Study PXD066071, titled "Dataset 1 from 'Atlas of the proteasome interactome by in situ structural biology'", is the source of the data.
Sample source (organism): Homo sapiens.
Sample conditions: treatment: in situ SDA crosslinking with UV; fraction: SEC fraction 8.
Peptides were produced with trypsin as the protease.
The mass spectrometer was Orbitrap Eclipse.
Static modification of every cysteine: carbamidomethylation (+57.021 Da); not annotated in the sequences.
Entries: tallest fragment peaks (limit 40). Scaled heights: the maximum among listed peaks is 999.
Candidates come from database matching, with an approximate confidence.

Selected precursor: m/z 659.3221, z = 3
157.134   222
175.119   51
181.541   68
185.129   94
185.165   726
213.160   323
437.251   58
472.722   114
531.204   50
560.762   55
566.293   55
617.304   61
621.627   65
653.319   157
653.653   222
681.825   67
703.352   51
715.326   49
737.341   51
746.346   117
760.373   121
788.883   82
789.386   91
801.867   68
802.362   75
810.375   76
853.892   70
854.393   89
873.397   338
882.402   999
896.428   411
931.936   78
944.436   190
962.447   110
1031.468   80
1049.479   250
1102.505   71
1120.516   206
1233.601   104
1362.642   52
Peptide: LVGSQEELASW[+15.9949]GHEYVR - fairly high
PTMs: oxidation on W11; Chemical formula: C87H130N24O29; Calculated monoisotopic mass: 1974.9436 Da; Error: +0.5 ppm; Intensity explained: 88%; Bonds covered: 15 of 16; Protein's organism: Homo sapiens
Assignments:
157.134,LA-CO internal
175.119,y1
185.129,LA internal
185.165,a2
213.160,b2
437.251,y3
472.722,y7-H2O++
560.762,y9++
566.293,y4
617.304,y10++
621.627,y16+++
653.319,parent-H2O+++
653.653,parent-H2O+++ M+1
681.825,y11++
703.352,y5
737.341,y12-H2O++
746.346,y12++
760.373,y6
801.867,y13-NH3++
802.362,y13-NH3++ M+1
810.375,y13++
853.892,y14++
854.393,y14++ M+1
873.397,y15-H2O++
882.402,y15++
931.936,y16++
944.436,y7-H2O
962.447,y7
1031.468,y8-H2O
1049.479,y8
1102.505,y9-H2O
1120.516,y9
1233.601,y10
1362.642,y11